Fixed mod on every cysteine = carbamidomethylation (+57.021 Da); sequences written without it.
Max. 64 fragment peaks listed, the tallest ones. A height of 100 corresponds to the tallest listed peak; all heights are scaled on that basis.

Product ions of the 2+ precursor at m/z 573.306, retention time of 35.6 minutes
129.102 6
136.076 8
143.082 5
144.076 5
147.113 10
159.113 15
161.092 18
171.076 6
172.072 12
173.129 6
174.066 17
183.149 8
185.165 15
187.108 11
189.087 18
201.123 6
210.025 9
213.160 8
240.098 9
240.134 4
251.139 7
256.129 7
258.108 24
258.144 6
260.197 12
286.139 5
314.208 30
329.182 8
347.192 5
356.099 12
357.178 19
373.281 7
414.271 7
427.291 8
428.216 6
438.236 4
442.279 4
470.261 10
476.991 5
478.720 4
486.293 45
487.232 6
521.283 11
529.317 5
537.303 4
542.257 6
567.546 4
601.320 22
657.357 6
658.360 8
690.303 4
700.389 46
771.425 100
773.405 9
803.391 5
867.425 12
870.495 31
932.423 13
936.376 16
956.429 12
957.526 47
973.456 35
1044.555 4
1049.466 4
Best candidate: TSSVAVDPIEK, 0.99
Monoisotopic mass: 1144.5976 Da; Share of listed intensity explained: 53%; Backbone bonds with an ion: 8 of 10; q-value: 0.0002; Taxon: Dehalococcoides mccartyi
Assignments: {"y1-18": 129.102, "y1": 147.113, "internal SV-28": 159.113, "a2": 161.092, "b2-18": 171.076, "internal SV": 187.108, "b2": 189.087, "b3-18": 258.108, "y2-18": 258.144, "internal AVD": 286.139, "b4-18": 357.178, "b5-18": 428.216, "y9-18(2+)": 470.261, "y4": 486.293, "y5": 601.320, "y6": 700.389, "y7": 771.425, "y8": 870.495, "y9": 957.526, "y10": 1044.555}

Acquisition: Taxonomy: Dehalococcoides mccartyi CBDB1. Urea lysis with freeze/thaw and sonication, DTT/IAA, trypsin digestion, C18 desalting; acetyl-lysine peptides enriched with PTMScan antibody beads; nanoLC C18 100 min gradient, Orbitrap Fusion or Q Exactive HF, HCD data-dependent acquisition. Experimental condition: strain: CBDB1; material: cells; medium: carbonate-buffered synthetic medium with acetate, hydrogen and 1,2,3-trichlorobenzene. Cleavage enzyme: trypsin.